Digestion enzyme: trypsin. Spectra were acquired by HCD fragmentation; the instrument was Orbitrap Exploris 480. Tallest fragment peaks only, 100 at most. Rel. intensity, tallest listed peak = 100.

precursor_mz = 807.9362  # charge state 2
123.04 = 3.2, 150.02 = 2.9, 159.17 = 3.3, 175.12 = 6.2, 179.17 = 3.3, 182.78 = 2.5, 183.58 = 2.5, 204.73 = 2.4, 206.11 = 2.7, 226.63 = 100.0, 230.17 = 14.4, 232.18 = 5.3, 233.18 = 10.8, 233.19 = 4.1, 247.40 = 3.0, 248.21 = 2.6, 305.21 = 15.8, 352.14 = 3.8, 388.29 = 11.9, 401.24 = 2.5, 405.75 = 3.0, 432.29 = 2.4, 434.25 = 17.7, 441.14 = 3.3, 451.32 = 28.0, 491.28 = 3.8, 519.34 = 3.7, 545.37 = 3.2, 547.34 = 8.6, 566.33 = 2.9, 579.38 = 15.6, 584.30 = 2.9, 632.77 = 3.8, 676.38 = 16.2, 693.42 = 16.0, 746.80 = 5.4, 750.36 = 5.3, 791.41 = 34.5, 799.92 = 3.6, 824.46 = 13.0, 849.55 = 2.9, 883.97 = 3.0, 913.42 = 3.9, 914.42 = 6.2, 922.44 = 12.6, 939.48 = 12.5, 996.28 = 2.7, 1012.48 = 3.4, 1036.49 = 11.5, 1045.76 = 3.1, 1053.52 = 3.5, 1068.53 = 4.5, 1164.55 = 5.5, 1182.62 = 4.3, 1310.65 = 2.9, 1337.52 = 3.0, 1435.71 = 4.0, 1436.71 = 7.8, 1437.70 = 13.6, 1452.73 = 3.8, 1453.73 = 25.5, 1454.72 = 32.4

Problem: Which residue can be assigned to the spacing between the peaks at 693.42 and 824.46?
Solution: That is a gap of 131.04, so it matches methionine (M) (residue mass 131.04).

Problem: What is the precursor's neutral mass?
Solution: The expression (m/z − 1.00728) × 2 evaluates to 1613.858 Da.

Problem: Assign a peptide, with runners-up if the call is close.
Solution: (tmtpro)-ELEDMNQK(tmtpro)
P(correct): 99%

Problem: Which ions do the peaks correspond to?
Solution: 791.41 [b(4)] | 451.32 [y(1)] | 434.25 [b(1)] | 676.38 [b(3)] | 693.42 [y(3)] | 305.21 [cleaved tag] | 579.38 [y(2)] | 824.46 [y(4)] | 922.44 [b(5)] | 939.48 [y(5)] | 1036.49 [b(6)] | 547.34 [b(2)] | 1164.55 [b(7)] | 1068.53 [y(6)] | 519.34 [a(2)]

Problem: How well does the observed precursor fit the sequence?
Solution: Error -0.1 ppm vs. calculated m/z 807.9363.

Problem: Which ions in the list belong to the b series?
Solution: b1, b2, b3, b4, b5, b6 and b7.